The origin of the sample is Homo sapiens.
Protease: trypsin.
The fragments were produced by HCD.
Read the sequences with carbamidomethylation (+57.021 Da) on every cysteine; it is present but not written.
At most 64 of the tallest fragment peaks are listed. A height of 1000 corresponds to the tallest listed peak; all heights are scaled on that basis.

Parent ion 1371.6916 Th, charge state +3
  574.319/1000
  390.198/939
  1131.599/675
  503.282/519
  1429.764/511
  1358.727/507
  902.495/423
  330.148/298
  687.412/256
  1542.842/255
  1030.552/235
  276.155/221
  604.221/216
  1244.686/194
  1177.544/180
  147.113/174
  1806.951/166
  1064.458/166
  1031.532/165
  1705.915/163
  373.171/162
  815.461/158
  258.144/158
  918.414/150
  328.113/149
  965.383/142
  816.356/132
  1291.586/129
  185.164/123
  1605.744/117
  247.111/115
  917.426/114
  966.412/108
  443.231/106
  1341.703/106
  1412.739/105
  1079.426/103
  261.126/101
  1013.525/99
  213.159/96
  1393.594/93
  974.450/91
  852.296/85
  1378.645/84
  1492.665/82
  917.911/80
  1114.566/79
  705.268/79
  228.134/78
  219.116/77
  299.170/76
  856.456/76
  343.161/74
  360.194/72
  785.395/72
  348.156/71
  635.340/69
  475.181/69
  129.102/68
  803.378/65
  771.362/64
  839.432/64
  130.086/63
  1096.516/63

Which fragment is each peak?
y5	574.319
y3	390.198
y10	1131.599
y4	503.282
y13	1429.764
y12	1358.727
y8	902.495
int(M[Oxidation]VT-H2O)	330.148
y14	1542.842
y9	1030.552
y2	276.155
int(PDDFE)	604.221
y11	1244.686
b10	1177.544
y1	147.113
y16	1806.951
b9	1064.458
y15	1705.915
y3-NH3	373.171
y7	815.461
y2-H2O	258.144
int(PDD)	328.113
b11	1291.586
a2	185.164
b14	1605.744
int(M[Oxidation]V)	247.111
b8	917.426
y12-NH3	1341.703
y13-NH3	1412.739
int(M[Oxidation]L)	261.126
y9-NH3	1013.525
b2	213.159
b13	1492.665
y10-NH3	1114.566
int(PDDFET)	705.268
int(LN)	228.134
int(M[Oxidation]V-CO)	219.116
int(LAN)	299.170
int(IND)	343.161
int(LM[Oxidation]V)	360.194
int(M[Oxidation]VT)	348.156
int(PDDF)	475.181
y1-H2O	129.102
y1-NH3	130.086

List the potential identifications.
{"IVPDDFETM[Oxidation]LNSNINDLLM[Oxidation]VTYLANLTQSQIALNEK": "confident, 99%"}